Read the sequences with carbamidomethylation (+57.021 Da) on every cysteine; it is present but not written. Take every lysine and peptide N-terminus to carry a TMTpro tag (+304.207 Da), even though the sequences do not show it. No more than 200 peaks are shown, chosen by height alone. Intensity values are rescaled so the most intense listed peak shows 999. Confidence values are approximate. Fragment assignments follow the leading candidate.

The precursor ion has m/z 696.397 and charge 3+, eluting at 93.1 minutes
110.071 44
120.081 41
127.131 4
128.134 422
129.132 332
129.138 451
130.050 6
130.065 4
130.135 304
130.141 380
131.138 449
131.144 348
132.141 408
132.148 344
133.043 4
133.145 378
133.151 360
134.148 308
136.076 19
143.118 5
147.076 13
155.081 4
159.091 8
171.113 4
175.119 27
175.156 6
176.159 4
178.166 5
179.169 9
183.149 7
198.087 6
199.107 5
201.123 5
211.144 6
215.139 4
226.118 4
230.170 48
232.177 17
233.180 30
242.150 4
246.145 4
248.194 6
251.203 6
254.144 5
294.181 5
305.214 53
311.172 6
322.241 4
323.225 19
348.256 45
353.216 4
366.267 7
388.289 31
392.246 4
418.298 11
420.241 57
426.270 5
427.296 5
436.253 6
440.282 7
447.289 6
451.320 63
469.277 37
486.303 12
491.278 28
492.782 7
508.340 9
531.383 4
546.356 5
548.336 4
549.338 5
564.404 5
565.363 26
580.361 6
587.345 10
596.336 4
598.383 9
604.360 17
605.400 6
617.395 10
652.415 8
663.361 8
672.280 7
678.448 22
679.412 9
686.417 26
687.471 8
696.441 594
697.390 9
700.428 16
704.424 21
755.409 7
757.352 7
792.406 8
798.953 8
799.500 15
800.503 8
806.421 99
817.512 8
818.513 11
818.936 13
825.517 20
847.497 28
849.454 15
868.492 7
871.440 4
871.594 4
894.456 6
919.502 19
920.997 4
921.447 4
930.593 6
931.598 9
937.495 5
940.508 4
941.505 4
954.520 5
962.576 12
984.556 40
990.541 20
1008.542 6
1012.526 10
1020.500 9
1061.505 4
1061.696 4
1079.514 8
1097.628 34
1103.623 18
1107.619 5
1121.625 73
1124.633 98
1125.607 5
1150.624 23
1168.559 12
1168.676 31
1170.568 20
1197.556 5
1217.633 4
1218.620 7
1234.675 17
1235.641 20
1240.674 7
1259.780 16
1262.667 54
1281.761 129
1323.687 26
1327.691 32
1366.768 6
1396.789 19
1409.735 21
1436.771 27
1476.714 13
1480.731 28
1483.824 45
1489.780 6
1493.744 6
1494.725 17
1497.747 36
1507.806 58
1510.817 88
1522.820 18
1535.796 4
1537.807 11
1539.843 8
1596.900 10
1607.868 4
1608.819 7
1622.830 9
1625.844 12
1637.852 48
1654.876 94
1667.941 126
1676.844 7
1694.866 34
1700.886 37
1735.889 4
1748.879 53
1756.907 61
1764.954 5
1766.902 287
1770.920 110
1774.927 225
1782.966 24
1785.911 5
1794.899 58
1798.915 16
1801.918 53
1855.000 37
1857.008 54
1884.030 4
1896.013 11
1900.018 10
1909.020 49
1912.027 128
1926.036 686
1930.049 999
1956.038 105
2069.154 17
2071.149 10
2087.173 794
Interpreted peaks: none made
Best candidate: no peptide assigned
Precursor neutral mass: 2086.169 Da

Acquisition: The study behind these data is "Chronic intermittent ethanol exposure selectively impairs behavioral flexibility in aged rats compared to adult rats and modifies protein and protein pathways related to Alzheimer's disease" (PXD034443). Source organism: Rattus norvegicus. enzyme=trypsin. Run on Q Exactive HF.